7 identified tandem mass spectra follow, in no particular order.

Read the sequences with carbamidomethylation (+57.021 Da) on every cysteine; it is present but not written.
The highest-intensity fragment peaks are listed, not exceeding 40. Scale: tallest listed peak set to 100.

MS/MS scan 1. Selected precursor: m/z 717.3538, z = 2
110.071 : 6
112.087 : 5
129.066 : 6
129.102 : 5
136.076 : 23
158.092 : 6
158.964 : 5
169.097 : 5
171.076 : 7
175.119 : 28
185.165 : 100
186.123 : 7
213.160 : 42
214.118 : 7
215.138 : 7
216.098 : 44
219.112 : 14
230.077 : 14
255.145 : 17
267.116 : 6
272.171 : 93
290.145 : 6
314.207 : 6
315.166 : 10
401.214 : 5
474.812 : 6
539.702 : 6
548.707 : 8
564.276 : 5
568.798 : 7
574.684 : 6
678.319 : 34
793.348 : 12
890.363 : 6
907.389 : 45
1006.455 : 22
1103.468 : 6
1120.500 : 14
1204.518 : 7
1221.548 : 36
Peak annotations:
185.17	a(2)
272.17	y(2)
907.39	y(7)
216.10	TN internal
213.16	b(2)
1221.55	y(10)
678.32	y(5)
175.12	y(1)
136.08	immonium Y
1006.46	y(8)
255.15	y(2)-NH3
230.08	ND internal
1120.50	y(9)
793.35	y(6)
315.17	TNV internal
215.14	IT internal
214.12	NV internal
186.12	NV-CO internal
1204.52	y(10)-NH3
158.09	y(1)-NH3
314.21	b(3)
1103.47	y(9)-NH3
890.36	y(7)-NH3
564.28	y(4)
401.21	y(3)
112.09	immonium R-NH3
Peptide: VITNVNDNYEPR
Confidence in the match: very strong, 99%

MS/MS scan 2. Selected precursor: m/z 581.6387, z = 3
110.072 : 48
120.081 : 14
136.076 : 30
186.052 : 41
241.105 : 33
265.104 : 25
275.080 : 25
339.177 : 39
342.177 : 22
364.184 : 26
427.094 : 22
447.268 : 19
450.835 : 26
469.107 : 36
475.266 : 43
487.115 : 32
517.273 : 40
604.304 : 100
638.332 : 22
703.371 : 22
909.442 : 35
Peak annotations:
604.30	y(6)
110.07	immonium H
475.27	b(4)
517.27	y(5)
909.44	b(8)-H2O
136.08	immonium Y
342.18	y(3)-NH3
703.37	y(7)
638.33	b(5)
447.27	a(4)
Peptide: [Gln->pyro-Glu]-QLIHYTSTLVSGTPSR
Confidence in the match: strong, 90%

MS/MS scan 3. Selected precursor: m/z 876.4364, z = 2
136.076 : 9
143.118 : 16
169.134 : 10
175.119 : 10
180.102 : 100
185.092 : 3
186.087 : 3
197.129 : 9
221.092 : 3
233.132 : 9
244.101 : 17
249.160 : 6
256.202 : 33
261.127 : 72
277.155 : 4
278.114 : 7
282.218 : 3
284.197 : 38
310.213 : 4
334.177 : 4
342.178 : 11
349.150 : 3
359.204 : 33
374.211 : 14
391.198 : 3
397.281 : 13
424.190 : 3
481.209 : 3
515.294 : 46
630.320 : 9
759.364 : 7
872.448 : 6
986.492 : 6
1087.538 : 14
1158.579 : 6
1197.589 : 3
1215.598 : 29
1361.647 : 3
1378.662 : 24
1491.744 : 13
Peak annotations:
261.13	b(2)
515.29	y(5)
359.20	y(3)
1215.60	y(12)
1378.66	y(13)
1087.54	y(10)
374.21	b(3)
1491.74	y(14)
342.18	y(3)-NH3
175.12	y(1)
630.32	y(6)
136.08	immonium Y
197.13	b(2)-CH4SO
233.13	a(2)
759.36	y(7)
986.49	y(9)
249.16	IY-CO internal
1158.58	y(11)
872.45	y(8)
277.16	IY internal
310.21	b(3)-CH4SO
334.18	IYG internal
424.19	M[Oxidation]IY internal
221.09	YG internal
185.09	PS internal
1197.59	y(12)-H2O
1361.65	y(13)-NH3
481.21	M[Oxidation]IYG internal
Peptide: LM[Oxidation]IYGATNLEDGVPSR
Confidence in the match: very strong, 99%

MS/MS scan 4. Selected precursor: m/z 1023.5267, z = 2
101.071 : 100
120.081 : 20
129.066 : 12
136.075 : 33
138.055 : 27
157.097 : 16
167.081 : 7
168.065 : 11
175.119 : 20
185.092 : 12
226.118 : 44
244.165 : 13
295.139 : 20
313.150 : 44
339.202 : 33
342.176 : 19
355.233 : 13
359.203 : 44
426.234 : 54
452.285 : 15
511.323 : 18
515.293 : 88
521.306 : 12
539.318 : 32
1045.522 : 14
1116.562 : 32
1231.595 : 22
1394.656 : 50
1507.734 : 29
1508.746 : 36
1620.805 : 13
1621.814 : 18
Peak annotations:
101.07	immonium Q
515.29	y(5)
426.23	b(4)
1394.66	y(13)
226.12	PQ internal
313.15	b(3)
359.20	y(3)
1508.75	y(14) 13C
339.20	PQL internal
136.08	immonium Y
539.32	b(5)
1116.56	y(11)
1507.73	y(14)
1231.60	y(12)
175.12	y(1)
295.14	b(3)-H2O
342.18	y(3)-NH3
511.32	a(5)
157.10	a(2)
452.29	PQLL internal
1045.52	y(10)
355.23	QLL internal
185.09	b(2)
521.31	b(5)-H2O
167.08	b(2)-H2O
Peptide: SPQLLIYDASSLQDGVPSR
Confidence in the match: very strong, 99%

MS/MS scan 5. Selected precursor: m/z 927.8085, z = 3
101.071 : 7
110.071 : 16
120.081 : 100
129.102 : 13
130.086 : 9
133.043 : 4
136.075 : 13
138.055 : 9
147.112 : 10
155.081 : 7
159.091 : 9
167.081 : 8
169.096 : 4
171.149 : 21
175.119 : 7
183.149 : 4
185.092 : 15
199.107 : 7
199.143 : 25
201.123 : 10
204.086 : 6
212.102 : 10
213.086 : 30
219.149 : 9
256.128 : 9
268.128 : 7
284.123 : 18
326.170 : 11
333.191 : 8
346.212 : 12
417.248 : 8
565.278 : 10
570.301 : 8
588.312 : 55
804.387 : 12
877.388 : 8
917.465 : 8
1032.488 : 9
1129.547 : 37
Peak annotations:
120.08	immonium F
588.31	y(5)
1129.55	y(10)
213.09	PD internal
199.14	b(2)
171.15	a(2)
284.12	EPG internal
185.09	PD-CO internal
129.10	y(1)-H2O
346.21	b(3)
804.39	y(7)
326.17	IPD internal
147.11	y(1)
565.28	y(10)++
201.12	SI internal
256.13	PGT internal
1032.49	y(9)
159.09	immonium W
130.09	y(1)-NH3
333.19	y(2)
570.30	y(5)-H2O
917.47	y(8)
417.25	b(4)
155.08	PG internal
199.11	PT internal
169.10	AP internal
Peptide: VVFAPTSIFTDDFVIPDISEPGTWK
Confidence in the match: strong, 90%

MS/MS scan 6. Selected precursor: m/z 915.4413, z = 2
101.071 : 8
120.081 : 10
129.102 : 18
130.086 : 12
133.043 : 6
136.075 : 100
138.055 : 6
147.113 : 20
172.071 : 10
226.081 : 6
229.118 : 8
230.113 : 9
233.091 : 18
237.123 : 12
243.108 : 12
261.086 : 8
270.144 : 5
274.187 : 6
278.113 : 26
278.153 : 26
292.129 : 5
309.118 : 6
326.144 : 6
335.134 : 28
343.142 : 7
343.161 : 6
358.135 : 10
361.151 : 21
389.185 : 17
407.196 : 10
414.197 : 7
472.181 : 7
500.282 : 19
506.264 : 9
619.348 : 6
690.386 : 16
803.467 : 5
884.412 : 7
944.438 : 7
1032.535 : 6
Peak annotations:
136.08	immonium Y
335.13	b(3)
278.11	b(2)
278.15	y(2)
147.11	y(1)
129.10	y(1)-H2O
389.19	y(3)-H2O
690.39	y(6)
130.09	y(1)-NH3
243.11	QN internal
407.20	y(3)
172.07	NG internal
358.14	QND internal
506.26	y(4)
230.11	GAT internal
101.07	immonium Q
229.12	DI internal
261.09	b(2)-NH3
414.20	NDIA internal
619.35	y(5)
1032.54	y(9)
343.16	NDI internal
292.13	YQ internal
803.47	y(7)
Peptide: YNGATYQNDIALVEMK
Confidence in the match: very strong, 99%

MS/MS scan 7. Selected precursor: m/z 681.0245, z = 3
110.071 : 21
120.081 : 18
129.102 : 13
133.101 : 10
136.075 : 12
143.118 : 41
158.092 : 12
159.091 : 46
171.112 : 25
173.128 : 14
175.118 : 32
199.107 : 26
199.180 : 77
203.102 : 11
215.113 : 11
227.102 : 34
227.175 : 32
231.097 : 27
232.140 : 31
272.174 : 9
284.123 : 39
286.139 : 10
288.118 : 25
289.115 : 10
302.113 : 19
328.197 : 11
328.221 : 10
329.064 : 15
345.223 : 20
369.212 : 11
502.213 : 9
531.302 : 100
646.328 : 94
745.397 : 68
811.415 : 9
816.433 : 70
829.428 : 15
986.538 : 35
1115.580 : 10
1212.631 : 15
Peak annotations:
531.30	y(4)
646.33	y(5)
199.18	a(2)
816.43	y(7)
745.40	y(6)
159.09	immonium W
143.12	GL-CO internal
284.12	PEG internal
986.54	y(9)
227.10	PE internal
175.12	y(1)
227.18	b(2)
232.14	y(2)
231.10	TE internal
199.11	TP internal
288.12	TEG internal
171.11	GL internal
345.22	y(3)
302.11	DW internal
1212.63	y(11)
829.43	b(8)
158.09	y(1)-NH3
215.11	y(2)-NH3
203.10	TE-CO internal
328.20	y(3)-NH3
286.14	EGV internal
1115.58	y(10)
328.22	b(3)
811.42	b(8)-H2O
Peptide: LITEGVDTPEGLAVDWIGR
Confidence in the match: very strong, 99%

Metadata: Species of origin: Rattus norvegicus. Enzyme: trypsin.